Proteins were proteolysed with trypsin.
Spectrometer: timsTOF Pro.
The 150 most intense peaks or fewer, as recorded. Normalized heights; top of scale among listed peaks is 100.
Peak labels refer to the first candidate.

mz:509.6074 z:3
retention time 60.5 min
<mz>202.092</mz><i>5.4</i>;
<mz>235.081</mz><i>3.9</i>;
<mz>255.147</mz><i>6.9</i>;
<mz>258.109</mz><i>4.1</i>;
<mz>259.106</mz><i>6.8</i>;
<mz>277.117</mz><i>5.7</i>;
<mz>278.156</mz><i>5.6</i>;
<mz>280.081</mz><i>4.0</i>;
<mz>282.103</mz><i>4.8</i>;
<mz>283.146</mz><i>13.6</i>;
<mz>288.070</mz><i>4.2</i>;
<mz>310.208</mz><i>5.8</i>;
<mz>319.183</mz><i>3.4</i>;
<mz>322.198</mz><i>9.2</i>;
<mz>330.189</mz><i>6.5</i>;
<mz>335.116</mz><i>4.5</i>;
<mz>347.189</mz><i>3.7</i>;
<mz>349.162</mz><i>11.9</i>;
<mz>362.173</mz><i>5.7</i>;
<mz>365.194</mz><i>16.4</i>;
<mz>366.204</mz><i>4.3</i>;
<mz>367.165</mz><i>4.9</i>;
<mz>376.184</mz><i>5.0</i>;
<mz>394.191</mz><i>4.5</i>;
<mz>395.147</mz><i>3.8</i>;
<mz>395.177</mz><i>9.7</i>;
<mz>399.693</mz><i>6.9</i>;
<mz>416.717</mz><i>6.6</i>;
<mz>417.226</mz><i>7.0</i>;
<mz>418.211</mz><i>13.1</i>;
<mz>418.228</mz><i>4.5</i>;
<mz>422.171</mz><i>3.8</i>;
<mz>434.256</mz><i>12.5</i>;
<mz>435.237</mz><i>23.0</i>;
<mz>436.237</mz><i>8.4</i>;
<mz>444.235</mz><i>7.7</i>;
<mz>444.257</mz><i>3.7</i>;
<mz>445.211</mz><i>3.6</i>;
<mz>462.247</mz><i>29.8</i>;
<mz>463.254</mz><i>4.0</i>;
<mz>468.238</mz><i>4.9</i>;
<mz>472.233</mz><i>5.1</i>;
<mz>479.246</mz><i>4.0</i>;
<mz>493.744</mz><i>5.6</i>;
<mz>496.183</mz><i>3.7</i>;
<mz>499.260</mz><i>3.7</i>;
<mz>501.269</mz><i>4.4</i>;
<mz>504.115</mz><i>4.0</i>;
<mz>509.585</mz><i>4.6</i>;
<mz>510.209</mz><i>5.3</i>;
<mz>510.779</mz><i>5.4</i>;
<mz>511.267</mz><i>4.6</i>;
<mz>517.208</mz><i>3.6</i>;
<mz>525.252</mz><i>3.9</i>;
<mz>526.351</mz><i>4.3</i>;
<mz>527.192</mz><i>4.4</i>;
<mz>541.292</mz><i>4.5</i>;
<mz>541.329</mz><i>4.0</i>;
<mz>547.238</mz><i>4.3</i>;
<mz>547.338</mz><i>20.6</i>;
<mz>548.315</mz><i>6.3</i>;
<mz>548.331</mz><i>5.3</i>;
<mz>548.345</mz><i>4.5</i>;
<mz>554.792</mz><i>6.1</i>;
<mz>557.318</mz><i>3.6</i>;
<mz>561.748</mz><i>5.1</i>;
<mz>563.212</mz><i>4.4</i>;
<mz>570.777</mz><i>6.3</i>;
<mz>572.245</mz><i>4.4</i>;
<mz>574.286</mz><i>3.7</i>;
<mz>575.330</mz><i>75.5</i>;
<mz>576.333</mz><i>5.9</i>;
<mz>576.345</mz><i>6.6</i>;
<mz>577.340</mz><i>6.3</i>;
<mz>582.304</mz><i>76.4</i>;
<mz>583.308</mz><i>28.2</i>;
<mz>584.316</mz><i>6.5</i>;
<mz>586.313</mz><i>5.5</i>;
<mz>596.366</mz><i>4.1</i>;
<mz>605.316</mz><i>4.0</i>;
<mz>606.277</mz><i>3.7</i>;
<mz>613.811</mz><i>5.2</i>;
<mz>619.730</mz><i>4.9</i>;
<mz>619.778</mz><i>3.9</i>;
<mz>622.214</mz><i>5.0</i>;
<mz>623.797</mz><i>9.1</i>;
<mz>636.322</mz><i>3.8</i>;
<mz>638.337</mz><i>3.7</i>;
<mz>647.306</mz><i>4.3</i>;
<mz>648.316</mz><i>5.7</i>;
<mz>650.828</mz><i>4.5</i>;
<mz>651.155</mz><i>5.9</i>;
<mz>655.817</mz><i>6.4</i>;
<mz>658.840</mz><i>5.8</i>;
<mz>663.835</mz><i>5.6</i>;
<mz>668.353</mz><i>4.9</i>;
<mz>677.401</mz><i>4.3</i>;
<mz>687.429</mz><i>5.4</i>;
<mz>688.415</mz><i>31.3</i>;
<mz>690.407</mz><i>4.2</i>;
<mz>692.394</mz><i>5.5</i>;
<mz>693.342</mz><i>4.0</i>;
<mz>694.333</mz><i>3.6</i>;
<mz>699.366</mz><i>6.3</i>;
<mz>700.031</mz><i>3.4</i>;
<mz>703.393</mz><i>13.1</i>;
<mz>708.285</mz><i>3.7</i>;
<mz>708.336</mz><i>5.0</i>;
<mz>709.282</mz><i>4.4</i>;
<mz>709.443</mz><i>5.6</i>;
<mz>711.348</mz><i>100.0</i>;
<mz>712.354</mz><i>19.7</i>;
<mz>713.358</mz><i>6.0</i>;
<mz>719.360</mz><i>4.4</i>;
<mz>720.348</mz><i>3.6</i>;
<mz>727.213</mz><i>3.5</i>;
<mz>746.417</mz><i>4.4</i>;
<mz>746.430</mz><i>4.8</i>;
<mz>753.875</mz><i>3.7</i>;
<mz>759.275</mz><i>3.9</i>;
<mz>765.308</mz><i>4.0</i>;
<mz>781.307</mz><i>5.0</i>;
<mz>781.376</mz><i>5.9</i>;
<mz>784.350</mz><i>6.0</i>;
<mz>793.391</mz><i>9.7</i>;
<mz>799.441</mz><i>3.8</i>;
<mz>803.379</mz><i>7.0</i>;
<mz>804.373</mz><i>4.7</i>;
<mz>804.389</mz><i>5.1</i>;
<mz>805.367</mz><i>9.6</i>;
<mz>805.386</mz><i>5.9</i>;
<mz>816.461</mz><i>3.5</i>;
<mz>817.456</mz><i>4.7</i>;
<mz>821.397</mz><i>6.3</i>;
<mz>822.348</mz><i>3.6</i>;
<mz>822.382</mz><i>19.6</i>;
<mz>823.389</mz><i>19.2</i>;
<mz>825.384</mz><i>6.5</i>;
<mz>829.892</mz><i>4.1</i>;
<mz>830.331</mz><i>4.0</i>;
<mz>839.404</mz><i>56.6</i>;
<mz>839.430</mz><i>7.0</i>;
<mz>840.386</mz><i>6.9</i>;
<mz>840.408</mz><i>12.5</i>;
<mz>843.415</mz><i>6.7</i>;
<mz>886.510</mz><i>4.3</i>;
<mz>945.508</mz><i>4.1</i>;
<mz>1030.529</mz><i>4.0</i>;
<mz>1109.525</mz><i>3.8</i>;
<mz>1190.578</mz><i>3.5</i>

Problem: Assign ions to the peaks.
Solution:
435.237  y(3) +YPR
582.304  y(4) +F
711.348  y(5) +E
839.404  y(6) +Q
658.840  y(10)++
462.247  b(4)
575.330  b(5) +I
688.415  b(6) +L
945.508  b(8) +QE
255.147  y(2)-NH3
417.226  y(3)-H2O
418.211  y(3)-NH3
283.146  y(4)-NH3++
693.342  y(5)-H2O
821.397  y(6)-H2O
822.382  y(6)-NH3
468.238  y(7)-NH3++
330.189  b(3)-H2O
444.235  b(4)-H2O
557.318  b(5)-H2O
799.441  b(7)-NH3
547.338  a(5)
258.109  int QE
259.106  int EF-H2O
277.117  int EF
349.162  int PHN
365.194  int HNI
703.393  int PHNILQ
436.237  y(3) M+1
463.254  b(4) M+1
548.345  a(5) M+1
576.333  b(5) M+1
583.308  y(4) M+1
584.316  y(4) M+2
712.354  y(5) M+1
713.358  y(5) M+2
823.389  y(6)-NH3 M+1
840.408  y(6) M+1

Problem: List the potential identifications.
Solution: IPHNILQEFYPR
Probability: 0.99

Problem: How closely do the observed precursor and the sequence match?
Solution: Error in ppm: -2.5 (calculated m/z 509.6087).

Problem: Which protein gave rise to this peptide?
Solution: Vacuolar proton pump subunit B (EDS130_LOCUS17634, A0A814KS23, Adineta ricciae), residues 511 to 522; the same sequence is also encoded elsewhere (other genes: 13).

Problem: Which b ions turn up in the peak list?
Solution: b4, b5, b6 and b8.